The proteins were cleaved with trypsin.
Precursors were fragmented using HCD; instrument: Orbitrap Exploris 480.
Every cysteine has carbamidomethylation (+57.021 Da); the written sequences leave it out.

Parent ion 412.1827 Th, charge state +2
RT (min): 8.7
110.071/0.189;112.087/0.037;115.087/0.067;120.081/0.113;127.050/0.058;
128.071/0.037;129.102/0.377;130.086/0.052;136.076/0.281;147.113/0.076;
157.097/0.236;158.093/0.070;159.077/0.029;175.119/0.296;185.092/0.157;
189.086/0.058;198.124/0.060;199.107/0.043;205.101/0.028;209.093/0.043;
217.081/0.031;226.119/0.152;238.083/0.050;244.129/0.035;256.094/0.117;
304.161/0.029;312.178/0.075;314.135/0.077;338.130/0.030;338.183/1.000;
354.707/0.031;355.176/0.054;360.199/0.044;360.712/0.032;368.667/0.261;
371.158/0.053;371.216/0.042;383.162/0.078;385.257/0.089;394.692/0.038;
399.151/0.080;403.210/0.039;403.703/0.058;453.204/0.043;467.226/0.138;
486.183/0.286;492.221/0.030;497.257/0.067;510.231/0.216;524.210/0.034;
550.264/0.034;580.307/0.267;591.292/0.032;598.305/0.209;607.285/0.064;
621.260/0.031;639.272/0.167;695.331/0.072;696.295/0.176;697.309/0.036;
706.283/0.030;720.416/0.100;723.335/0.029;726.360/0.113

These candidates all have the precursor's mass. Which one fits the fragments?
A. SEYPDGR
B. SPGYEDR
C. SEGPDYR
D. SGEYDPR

C, sequence SEGPDYR.

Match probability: 99%
Peaks accounted for:
imm. R-17 112.087
imm. Y 136.076
y1-17 158.093
y1 175.119
a2 189.086
b2 217.081
b3-18 256.094
y2 338.183
y6^2+ 368.667
b4 371.158
int EGPD 399.151
y3 453.204
b5 486.183
y4 550.264
y5 607.285